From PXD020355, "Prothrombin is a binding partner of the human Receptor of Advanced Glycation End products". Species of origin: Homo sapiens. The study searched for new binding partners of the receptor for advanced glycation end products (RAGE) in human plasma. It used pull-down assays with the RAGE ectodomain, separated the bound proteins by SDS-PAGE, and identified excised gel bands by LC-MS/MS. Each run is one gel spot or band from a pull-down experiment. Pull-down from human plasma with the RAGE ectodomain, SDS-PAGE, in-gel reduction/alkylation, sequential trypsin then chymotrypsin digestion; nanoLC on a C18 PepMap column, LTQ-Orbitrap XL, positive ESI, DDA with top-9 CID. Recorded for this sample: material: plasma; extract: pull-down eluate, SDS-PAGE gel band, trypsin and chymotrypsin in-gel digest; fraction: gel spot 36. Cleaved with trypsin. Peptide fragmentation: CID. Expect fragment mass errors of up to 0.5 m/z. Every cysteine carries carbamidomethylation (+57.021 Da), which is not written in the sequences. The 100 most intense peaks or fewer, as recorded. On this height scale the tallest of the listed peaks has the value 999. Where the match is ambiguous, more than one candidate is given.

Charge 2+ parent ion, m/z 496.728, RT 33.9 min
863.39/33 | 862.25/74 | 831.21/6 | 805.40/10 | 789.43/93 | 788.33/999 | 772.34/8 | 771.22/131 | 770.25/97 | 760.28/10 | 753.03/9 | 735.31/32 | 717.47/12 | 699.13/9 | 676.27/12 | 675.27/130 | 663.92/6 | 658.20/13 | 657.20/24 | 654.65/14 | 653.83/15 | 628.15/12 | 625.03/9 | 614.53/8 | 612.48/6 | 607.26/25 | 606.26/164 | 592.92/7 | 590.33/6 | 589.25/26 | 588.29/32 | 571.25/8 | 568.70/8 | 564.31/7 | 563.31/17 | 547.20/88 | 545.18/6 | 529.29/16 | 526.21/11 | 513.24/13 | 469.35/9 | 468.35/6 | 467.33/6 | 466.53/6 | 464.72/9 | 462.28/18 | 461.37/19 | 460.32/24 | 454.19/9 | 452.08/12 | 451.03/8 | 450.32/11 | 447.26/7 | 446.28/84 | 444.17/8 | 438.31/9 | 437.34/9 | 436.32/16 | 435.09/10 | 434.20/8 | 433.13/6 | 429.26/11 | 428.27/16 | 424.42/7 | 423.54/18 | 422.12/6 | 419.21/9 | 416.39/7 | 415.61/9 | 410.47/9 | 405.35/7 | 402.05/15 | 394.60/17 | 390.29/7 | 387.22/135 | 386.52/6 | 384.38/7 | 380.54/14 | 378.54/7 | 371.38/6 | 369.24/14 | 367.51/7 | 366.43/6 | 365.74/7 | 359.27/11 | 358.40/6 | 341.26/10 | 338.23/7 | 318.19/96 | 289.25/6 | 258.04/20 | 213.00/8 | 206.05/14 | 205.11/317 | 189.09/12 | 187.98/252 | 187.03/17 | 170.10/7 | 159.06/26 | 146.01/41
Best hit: SGIECQLW
Probability correct: 99%
Modified residues: only the fixed ones | Elemental formula: C43H65N11O14S | Monoisotopic mass: 991.4433 Da | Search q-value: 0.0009 | Observed mass: 991.441 Da | Termini: one end was not made by the enzyme
Annotation: 788.33 (b(7)), 205.11 (y(1)), 606.26 (y(4)), 387.22 (b(4)), 771.22 (b(7)-NH3), 675.27 (b(6)), 770.25 (b(7)-H2O), 318.19 (y(2)), 789.43 (b(7) M+1), 547.20 (b(5)), 446.28 (y(3)), 588.29 (y(4)-H2O), 735.31 (y(5)), 159.06 (imm. W), 607.26 (y(4) M+1), 657.20 (b(6)-H2O), 258.04 (b(3)), 676.27 (b(6) M+1), 772.34 (b(7)-NH3 M+1), 447.26 (y(3) M+1)